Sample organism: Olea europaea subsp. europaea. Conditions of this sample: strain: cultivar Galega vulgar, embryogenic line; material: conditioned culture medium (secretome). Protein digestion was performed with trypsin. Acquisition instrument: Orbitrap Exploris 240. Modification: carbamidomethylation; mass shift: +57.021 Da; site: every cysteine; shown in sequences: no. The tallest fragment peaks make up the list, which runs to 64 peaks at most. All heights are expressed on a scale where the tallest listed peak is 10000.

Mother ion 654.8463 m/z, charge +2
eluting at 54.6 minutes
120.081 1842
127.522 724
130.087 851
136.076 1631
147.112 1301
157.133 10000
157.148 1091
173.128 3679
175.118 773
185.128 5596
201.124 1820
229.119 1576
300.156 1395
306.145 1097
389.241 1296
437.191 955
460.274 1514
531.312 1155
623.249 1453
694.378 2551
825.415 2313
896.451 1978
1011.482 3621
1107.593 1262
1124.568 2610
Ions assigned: y1 +K at 147.112 | y3 +LE at 389.241 | y4 +A at 460.274 | y5 +A at 531.312 | y6 +Y at 694.378 | y7 +M at 825.415 | y8 +A at 896.451 | y9 +D at 1011.482 | y10 +L at 1124.568 | b2 +AL at 185.128 | y1-NH3 at 130.087 | a2 at 157.133 | internal-LD-CO at 201.124 | internal-LD at 229.119 | internal-LDA at 300.156 | internal-YAA at 306.145 | imm. Y at 136.076
Putative peptide: ALLDAMYAALEK
Reliability: 0.99
PTMs: none
Molecular formula: C59H97N13O18S
Error: -1.1 ppm
Cleavages seen: 9 of 11
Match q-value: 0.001
Source protein: Glucan endo-1,3-beta-glucosidase, acidic-like (OLEA9_A106246, A0A8S0UQC7)
Protein positions: 244-255
Cleavage: one end was not made by the enzyme
Order not fixed by the main ion series: A1-L2, L10-E11